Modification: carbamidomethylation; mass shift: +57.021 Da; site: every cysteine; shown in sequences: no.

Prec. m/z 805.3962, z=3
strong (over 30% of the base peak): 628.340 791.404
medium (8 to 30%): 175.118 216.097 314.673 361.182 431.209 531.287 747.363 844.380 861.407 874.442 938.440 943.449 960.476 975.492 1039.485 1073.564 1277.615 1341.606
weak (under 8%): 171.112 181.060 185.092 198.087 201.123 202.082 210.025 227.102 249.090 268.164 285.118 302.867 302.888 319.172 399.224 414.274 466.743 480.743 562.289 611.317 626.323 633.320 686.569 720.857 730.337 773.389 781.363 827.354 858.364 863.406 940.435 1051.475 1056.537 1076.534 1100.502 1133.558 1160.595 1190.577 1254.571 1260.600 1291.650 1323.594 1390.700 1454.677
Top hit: (+42.01)-KDLYANNVLSGGTTM(+15.99)YPGIADR
Conf.: 85%
Competing matches: n/a
Annotated peaks: y1+ = 175.118, y3+ = 361.182, y5+ = 531.287, y6+ = 628.340, y6++ = 314.673, y7+ = 791.404, y8+ = 938.440, y9+ = 1039.485, y12+ = 1254.571, y13+ = 1341.606, y14+ = 1454.677, b1+ = 171.112, b3+ = 399.224, b4+ = 562.289, b5+ = 633.320, b6+ = 747.363, b7+ = 861.407, b7++ = 431.209, b8+ = 960.476, b8++ = 480.743, b9+ = 1073.564, b10+ = 1160.595, y6-NH3+ = 611.317, y7-H2O+ = 773.389, y8-CH4SO+ = 874.442, y9-CH4SO+ = 975.492, y10-CH4SO+ = 1076.534, y11-CH4SO+ = 1133.558, y12-CH4SO+ = 1190.577, y13-CH4SO+ = 1277.615, y13-H2O+ = 1323.594, y14-CH4SO+ = 1390.700, b6-NH3+ = 730.337, b7-NH3+ = 844.380, b8-NH3+ = 943.449, b9-NH3+ = 1056.537, int. GGT-H2O = 198.087, int. LS = 201.123, int. SGG = 202.082, int. GGT = 216.097, int. TM(+15.99) = 249.090, int. PGI = 268.164

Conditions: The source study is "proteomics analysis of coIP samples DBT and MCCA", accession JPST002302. The sample analysed here came from Mus musculus. Conditions of this sample: genotype: wild type; treatment: anti-MCCA antibody pull-down. Proteolysis was carried out with trypsin. Which instrument and fragmentation? Q Exactive and HCD.